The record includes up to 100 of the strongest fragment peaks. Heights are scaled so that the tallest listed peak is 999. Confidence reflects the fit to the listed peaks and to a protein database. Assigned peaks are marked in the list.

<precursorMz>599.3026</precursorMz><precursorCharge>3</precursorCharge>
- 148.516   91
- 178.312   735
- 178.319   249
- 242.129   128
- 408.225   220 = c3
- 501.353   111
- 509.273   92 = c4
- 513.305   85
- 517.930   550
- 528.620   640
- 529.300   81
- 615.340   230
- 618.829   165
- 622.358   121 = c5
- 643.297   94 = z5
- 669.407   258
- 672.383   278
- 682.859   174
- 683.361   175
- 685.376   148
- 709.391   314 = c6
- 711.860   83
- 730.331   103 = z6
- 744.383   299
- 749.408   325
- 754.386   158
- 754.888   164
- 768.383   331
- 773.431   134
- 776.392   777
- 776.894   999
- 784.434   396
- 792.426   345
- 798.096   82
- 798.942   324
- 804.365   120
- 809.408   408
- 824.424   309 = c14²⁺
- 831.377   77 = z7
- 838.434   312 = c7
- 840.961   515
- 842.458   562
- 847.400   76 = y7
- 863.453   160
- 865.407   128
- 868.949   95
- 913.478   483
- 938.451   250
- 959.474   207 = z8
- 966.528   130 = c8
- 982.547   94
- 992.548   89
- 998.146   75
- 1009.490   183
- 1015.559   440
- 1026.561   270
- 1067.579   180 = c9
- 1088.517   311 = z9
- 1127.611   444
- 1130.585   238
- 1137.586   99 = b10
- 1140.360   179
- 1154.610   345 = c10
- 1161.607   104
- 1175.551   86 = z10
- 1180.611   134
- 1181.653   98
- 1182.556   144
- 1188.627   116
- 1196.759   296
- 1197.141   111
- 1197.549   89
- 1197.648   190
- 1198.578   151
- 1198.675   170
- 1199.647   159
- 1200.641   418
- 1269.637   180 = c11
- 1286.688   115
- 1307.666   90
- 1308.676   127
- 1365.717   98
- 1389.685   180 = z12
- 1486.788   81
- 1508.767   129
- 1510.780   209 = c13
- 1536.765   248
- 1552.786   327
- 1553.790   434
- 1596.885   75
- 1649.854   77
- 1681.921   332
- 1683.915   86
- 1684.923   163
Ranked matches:
1. KFDTISEKTSDQIHF - confident
Modified residues: none | Chemical formula: C80H122N20O27 | Monoisotopic mass: 1794.8788 Da | Bonds covered: 11 of 14 | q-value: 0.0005

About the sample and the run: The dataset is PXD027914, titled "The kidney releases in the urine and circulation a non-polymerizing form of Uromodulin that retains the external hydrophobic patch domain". Organism of origin: Homo sapiens. Experimental condition: method: Orbitrap Fusion Lumos, chymotrypsin digest, EThcD. For digestion, chymotrypsin was used. Dissociation method: EThcD.